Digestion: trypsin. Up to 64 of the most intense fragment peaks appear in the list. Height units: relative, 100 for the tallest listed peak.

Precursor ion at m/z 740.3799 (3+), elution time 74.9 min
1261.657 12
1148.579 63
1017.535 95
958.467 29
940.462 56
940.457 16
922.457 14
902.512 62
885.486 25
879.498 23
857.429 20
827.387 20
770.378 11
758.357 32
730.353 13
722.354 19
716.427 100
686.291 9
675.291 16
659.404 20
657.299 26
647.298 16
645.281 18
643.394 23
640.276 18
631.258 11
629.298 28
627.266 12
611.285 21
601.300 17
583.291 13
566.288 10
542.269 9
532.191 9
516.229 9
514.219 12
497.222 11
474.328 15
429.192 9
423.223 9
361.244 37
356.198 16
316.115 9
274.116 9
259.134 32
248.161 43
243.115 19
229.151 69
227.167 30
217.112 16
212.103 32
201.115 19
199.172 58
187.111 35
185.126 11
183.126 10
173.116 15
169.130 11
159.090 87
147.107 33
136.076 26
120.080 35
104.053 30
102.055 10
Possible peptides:
#1 LLSEGEEVTLMDWGNAIITK [secure]
Modified residues: none
Calculated mass: 2218.1191 Da
Intensity explained: 50%
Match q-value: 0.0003
Measured neutral mass: 2218.118 Da
Order not fixed by the main ion series: L1-E7, N15-A16, T19-K20
Marked peaks:
102.06 → imm E
104.05 → imm M
159.09 → imm W
229.15 → y4-NH3^2+
248.16 → y2
316.12 → EGE internal
361.24 → y3
474.33 → y4
566.29 → y10-NH3^2+
659.40 → y6
716.43 → y7
758.36 → b7
857.43 → b8
885.49 → y8-NH3
902.51 → y8
940.46 → b9-H2O
958.47 → b9
1017.54 → y9
1148.58 → y10
1261.66 → y11